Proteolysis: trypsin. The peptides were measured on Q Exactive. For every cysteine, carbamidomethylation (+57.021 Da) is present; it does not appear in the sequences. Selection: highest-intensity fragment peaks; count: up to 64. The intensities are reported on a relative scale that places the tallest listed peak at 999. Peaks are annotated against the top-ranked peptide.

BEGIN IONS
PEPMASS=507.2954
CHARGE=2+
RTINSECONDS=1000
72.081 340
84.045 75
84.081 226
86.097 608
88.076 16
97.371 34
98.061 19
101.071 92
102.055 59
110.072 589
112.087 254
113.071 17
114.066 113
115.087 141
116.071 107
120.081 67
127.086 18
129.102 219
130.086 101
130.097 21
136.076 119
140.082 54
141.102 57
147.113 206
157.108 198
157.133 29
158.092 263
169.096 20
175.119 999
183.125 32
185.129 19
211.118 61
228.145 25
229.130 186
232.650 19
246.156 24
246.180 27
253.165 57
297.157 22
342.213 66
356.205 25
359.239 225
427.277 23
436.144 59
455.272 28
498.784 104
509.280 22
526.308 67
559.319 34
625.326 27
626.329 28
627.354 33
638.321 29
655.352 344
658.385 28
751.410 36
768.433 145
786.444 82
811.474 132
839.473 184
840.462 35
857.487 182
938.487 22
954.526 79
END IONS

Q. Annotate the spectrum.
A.
175.119	y1+
246.156	y2+
359.239	y3+
559.319	y5+
658.385	y6+
786.444	y7+
857.487	y8+
228.145	b2+
356.205	b3+
455.272	b4+
526.308	b5+
655.352	b6+
768.433	b7+
839.473	b8+
157.108	y1-H2O+
158.092	y1-NH3+
229.130	y2-NH3+
342.213	y3-NH3+
840.462	y8-NH3+
211.118	b2-NH3+
509.280	b5-NH3+
638.321	b6-NH3+
751.410	b7-NH3+
427.277	a4+
627.354	a6+
811.474	a8+
498.784	prec-NH3++
157.133	LA-CO internal
185.129	LA internal
72.081	imm V
84.045	imm E-H2O
86.097	imm L/I
101.071	imm Q
102.055	imm E
112.087	imm R-NH3

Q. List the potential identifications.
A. RAQVAELAR, 99%

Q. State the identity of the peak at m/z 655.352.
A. mz=655.352; ion=b6+; description=the first 6 residues (RAQVAE), charge 1+

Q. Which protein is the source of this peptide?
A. 2-dehydro-3-deoxyphosphooctonate aldolase (kdsA, Q8XDE7), residues 218 to 226.

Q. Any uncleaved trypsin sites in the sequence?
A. 1; cleavage was missed after R1.

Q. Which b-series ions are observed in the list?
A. b2, b3, b4, b5, b6, b7 and b8.